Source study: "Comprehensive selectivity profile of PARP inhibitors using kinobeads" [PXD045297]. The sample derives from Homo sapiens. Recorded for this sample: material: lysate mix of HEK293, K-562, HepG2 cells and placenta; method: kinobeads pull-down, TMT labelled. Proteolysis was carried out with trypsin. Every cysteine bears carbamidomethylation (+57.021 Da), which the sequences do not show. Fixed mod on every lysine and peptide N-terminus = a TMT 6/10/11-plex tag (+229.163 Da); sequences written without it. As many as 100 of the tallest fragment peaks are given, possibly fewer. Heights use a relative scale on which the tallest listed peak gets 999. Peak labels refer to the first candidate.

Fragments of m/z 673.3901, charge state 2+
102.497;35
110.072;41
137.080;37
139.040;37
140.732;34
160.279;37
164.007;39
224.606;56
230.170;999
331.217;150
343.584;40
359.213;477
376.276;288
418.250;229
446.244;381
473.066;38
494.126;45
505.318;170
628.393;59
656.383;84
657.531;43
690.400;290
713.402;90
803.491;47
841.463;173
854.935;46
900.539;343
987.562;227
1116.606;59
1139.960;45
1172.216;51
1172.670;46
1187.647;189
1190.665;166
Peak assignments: 230.170 tag ion | 331.217 a1 | 359.213 b1 | 376.276 y1 | 418.250 a2 | 446.244 b2 | 505.318 y2 | 656.383 b4 | 690.400 y4 | 713.402 b5 | 803.491 y5 | 841.463 b6 | 900.539 y6 | 987.562 y7
Shortlist: {"ESPLGQEK": "very high"}
Modifications: only the fixed ones; Precursor error: +0.1 ppm; Share of listed intensity explained: 78%; Bonds covered: 7 of 7; Precursor neutral mass: 1344.766 Da; Order not shown by the fragments: none